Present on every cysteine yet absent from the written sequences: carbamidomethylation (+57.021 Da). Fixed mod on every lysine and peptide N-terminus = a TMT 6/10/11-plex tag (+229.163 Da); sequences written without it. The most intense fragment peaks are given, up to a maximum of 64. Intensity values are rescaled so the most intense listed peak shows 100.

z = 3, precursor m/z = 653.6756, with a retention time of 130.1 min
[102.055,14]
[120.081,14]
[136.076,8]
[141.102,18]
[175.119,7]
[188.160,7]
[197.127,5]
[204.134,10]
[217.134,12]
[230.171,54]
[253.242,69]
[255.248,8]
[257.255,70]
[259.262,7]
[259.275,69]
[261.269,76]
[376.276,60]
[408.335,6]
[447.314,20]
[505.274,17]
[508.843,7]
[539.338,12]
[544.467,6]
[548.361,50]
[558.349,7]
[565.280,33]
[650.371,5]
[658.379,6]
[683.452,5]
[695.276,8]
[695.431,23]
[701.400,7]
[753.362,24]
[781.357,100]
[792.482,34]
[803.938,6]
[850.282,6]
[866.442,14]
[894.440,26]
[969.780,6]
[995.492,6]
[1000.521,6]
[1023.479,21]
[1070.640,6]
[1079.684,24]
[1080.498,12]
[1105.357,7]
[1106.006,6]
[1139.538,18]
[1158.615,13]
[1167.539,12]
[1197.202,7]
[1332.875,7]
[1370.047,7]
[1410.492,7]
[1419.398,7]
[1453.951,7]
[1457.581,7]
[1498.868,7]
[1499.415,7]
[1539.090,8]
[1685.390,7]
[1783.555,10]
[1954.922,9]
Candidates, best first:
1. YGDSEIEGSPFTAK (99%)
Mods: only the fixed ones
Formula: C82[13C]8H137N17[15N]2O29
Precursor error: +0.6 ppm
Bond coverage: 10 of 13
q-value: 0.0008
Protein match: Filamin (MGAL_10B000650, A0A8B6DL76)
Protein positions: 869-882
Precursor neutral mass: 1958.005 Da
Ions assigned: immonium E (102.06); immonium F (120.08); immonium Y (136.08); tag ion (230.17); y1 (376.28); y2 (447.31); y3 (548.36); b3 (565.28); y4 (695.43); a5 (753.36); b5 (781.36); y5 (792.48); a6 (866.44); b6 (894.44); a7 (995.49); b7 (1023.48); b8 (1080.50); a9 (1139.54); b9 (1167.54)

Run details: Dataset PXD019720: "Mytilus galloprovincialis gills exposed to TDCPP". The sample was prepared from Mytilus galloprovincialis. The sample: run type: fraction series; material: gills; mixed conditions: control, solvent control (acetone) and TDCPP 10 µg/L at 7 and 28 days; extract: high pH reversed-phase peptide fraction; fraction: fraction 3. Digestion protease: trypsin. Data acquired on LTQ Orbitrap Elite.